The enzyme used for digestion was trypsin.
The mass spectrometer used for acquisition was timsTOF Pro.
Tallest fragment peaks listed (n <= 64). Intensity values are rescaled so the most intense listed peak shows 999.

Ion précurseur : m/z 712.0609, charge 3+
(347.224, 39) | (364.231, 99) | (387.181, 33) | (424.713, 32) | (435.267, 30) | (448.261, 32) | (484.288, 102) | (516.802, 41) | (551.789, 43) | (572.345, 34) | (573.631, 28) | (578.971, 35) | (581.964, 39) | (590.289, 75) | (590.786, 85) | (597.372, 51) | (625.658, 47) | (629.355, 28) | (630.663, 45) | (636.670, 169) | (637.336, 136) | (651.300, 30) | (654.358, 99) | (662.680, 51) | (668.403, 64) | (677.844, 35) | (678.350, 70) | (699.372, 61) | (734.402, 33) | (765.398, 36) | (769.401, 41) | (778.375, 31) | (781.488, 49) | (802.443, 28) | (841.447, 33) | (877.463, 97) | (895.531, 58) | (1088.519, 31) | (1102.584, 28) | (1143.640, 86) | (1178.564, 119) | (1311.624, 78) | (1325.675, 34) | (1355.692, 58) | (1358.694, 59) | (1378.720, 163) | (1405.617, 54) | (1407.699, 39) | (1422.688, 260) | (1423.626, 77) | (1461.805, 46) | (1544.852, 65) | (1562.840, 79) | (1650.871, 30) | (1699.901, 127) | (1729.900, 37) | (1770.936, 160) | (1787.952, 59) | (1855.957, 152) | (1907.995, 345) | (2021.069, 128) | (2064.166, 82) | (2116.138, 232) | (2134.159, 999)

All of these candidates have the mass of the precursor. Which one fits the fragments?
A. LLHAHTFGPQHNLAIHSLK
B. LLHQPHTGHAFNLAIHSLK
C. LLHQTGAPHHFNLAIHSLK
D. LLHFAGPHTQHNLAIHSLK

A (LLHAHTFGPQHNLAIHSLK). b and y ions that find a matching peak: 22 for A, 14 for B, 13 for C and 16 for D.

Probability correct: 99%
Assigned peaks: 347.22 = y(3) | 364.23 = b(3) | 435.27 = b(4) | 484.29 = y(4) | 516.80 = y(9)(2+) | 551.79 = b(10)(2+) | 597.37 = y(5) | 629.36 = y(11)(2+) | 636.67 = y(17)(3+) | 668.40 = y(6) | 769.40 = b(14)(2+) | 781.49 = y(7) | 802.44 = b(7)-18 | 841.45 = y(15)-18(2+) | 877.46 = b(8) | 895.53 = y(8) | 1102.58 = b(10) | 1143.64 = y(10)-17 | 1461.81 = y(13) | 1544.85 = y(14)-18 | 1562.84 = y(14) | 1650.87 = b(15) | 1699.90 = y(15) | 1770.94 = y(16) | 1787.95 = b(16) | 1908.00 = y(17) | 2021.07 = y(18) | 2134.16 = precursor